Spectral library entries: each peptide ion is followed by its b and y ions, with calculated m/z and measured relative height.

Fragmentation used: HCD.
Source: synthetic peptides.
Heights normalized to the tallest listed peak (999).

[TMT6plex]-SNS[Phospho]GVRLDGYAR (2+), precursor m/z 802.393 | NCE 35
175.119/430 = y1 | 246.156/40 = y2 | 317.202/110 = b1 | 409.219/20 = y3
431.245/130 = b2 | 466.241/999 = y4 | 503.775/50 = y9^2 | 581.268/50 = y5
694.352/80 = y6 | 850.453/30 = y7 | 1006.543/60 = y9 | 1138.546/40 = b8

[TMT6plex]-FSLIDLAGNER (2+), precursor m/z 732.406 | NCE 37
175.119/470 = y1 | 304.162/50 = y2 | 377.239/290 = b1 | 418.204/20 = y3
464.271/290 = b2 | 475.226/90 = y4 | 546.263/120 = y5 | 577.355/350 = b3
659.347/979 = y6 | 690.439/170 = b4 | 774.374/160 = y7 | 805.466/999 = b5
887.458/160 = y8 | 918.550/220 = b6 | 989.587/150 = b7 | 1000.542/110 = y9
1046.608/70 = b8 | 1087.574/360 = y10 | 1160.651/50 = b9 | 1289.694/120 = b10

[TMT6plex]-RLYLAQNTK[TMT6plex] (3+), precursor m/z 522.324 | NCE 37
193.639/100 = b1^2 | 331.713/150 = b3^2 | 376.276/999 = y1 | 386.271/100 = b1
388.255/150 = b4^2 | 423.774/210 = b5^2 | 477.323/500 = y2 | 487.803/350 = b6^2
544.824/180 = b7^2 | 591.366/609 = y3 | 595.348/80 = b8^2 | 662.419/80 = b3
719.425/210 = y4 | 775.503/120 = b4 | 790.462/140 = y5 | 846.540/170 = b5
974.598/90 = b6 | 1088.641/60 = b7

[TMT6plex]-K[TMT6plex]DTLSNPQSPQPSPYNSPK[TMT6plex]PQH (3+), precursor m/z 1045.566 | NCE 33
156.077/180 = y1 | 351.731/140 = b2^2 | 381.188/280 = y3 | 418.253/40 = y5^2
458.797/60 = b4^2 | 461.769/40 = y6^2 | 502.313/60 = b5^2 | 518.790/60 = y7^2
559.335/639 = b6^2 | 587.428/180 = b1 | 607.861/200 = b7^2 | 648.849/649 = y9^2
671.890/869 = b8^2 | 692.365/110 = y10^2 | 702.455/170 = b2 | 715.406/999 = b9^2
738.446/50 = y4 | 740.891/999 = y11^2 | 763.933/80 = b10^2 | 803.503/80 = b3
827.962/749 = b11^2 | 835.499/569 = y5 | 853.447/549 = y13^2 | 896.963/170 = y14^2
916.587/120 = b4 | 920.004/110 = b13^2 | 922.531/240 = y6 | 1003.619/130 = b5
1009.518/130 = y16^2 | 1036.574/290 = y7 | 1117.662/809 = b6 | 1296.690/400 = y9
1342.773/290 = b8 | 1377.755/40 = b19^2 | 1383.722/60 = y10 | 1429.805/280 = b9
1480.775/420 = y11 | 1490.311/30 = b21^2 | 1654.917/100 = b11 | 1705.886/70 = y13